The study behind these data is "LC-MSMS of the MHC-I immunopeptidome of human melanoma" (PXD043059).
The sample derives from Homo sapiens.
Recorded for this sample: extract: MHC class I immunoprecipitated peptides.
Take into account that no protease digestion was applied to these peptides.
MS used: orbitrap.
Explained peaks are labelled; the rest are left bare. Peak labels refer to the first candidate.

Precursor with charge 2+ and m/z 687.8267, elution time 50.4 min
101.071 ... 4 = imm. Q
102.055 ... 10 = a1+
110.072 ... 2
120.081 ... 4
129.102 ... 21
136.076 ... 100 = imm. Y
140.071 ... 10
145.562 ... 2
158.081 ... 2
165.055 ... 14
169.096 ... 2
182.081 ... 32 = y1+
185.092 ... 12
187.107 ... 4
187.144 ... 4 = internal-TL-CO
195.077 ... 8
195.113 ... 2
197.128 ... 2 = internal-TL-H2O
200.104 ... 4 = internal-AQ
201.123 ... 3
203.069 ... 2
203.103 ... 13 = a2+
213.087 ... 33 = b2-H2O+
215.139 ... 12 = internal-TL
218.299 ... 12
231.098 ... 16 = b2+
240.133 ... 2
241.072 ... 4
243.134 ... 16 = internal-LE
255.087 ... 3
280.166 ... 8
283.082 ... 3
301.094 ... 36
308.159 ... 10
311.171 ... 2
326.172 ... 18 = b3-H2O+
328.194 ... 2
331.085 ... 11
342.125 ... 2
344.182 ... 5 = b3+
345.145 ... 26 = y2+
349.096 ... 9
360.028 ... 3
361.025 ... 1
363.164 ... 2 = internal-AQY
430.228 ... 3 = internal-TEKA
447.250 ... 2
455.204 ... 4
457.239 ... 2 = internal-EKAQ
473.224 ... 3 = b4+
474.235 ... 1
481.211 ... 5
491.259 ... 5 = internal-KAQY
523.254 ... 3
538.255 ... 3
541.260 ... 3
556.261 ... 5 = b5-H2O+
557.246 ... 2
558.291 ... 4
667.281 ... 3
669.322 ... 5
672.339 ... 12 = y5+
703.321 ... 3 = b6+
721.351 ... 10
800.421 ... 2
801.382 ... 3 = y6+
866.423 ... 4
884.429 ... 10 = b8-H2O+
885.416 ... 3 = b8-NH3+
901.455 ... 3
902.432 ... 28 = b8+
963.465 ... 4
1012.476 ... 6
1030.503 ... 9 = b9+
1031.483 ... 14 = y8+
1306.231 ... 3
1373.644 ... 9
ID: ETLETEKAQYY
P(correct): 99%
Other possibilities: none
Mods: none | Intensity explained: 59% | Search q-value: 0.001 | Observed mass: 1373.639 Da | Order taken from the database: E1-T2, K7-A8